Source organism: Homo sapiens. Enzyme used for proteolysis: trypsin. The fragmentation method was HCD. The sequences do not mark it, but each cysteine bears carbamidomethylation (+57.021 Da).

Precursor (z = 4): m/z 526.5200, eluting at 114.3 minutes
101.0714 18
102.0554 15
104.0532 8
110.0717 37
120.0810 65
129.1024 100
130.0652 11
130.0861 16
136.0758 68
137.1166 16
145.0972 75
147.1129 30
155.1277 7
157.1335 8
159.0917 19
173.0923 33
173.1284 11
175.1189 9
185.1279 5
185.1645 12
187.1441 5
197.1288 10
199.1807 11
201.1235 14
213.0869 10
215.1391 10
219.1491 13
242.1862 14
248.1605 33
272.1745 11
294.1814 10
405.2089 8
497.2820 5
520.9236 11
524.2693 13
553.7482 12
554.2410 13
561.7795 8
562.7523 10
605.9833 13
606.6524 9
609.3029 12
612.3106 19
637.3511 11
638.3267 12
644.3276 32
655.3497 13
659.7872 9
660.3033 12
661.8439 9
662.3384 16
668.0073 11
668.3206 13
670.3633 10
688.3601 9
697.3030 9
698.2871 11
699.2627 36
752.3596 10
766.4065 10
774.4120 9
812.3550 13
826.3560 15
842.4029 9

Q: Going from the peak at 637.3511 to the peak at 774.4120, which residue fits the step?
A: The gap amounts to 137.0609; the matching residue is histidine (H) at residue mass 137.0589.

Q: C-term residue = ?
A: Residue: lysine (K).

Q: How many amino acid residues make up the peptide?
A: 18 residues long.

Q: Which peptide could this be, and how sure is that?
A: TAN(+0.98)KDHLVTAYNHLFETK
Estimated confidence: probable, 95%

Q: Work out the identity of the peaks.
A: y1-H2O (129.1024), a2 (145.0972), Y immonium (136.0758), F immonium (120.0810), H immonium (110.0717), b2 (173.0923), y2 (248.1605), y16+++ (644.3276), y1 (147.1129), y10++ (612.3106), y1-NH3 (130.0861), E immonium (102.0554), internal-VT (201.1235), y15+++ (605.9833), y4 (524.2693), y17+++ (668.0073), internal-VT-CO (173.1284), y5 (637.3511), y11++ (661.8439), y6 (774.4120), y9++ (561.7795)